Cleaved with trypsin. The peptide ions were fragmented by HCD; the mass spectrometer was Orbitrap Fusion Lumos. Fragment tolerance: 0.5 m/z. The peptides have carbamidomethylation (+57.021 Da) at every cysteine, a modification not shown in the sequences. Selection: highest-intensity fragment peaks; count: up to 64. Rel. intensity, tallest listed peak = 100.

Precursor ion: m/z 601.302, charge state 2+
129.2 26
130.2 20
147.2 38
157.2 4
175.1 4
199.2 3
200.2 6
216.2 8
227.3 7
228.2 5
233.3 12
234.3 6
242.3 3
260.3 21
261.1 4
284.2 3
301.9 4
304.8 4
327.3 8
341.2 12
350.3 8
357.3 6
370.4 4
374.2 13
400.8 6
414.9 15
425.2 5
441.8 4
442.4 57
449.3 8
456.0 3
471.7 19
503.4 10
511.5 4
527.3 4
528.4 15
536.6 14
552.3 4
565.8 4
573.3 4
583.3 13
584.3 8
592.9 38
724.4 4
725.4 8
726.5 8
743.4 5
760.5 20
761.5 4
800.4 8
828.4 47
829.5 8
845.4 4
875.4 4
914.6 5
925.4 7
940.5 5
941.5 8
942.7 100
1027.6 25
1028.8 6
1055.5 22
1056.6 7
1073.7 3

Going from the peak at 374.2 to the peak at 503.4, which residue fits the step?
For a gap of 129.2, the match is glutamate (E), with residue mass 129.0.

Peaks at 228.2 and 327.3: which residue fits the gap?
Taking the difference yields 99.1, in agreement with valine (V), residue mass 99.1.

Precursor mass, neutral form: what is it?
Applying (m/z − 1.00728) × 2 yields 1200.589 Da.

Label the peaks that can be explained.
129.2: a1 or y1-H2O; 147.2: y1; 200.2: a2; 228.2: b2; 242.3: y2-H2O; 260.3: y2; 327.3: b3; 350.3: b6²⁺; 357.3: y3-NH3; 374.2: y3; 414.9: b7²⁺; 425.2: b4-NH3; 442.4: b4; 471.7: b8²⁺; 503.4: y4; 528.4: b9²⁺; 583.3: y5-NH3; 743.4: y6-NH3; 760.5: y6; 761.5: y6 M+1; 828.4: b7; 829.5: b7 M+1; 875.4: y7; 925.4: b8-NH3; 1055.5: b9; 1056.6: b9 M+1

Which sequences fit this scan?
RAVDCPENIK
ID confidence: 99%

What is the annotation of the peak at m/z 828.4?
m/z 828.4 is assigned as b7, that is, the first 7 residues (RAVDCPE), charge 1+.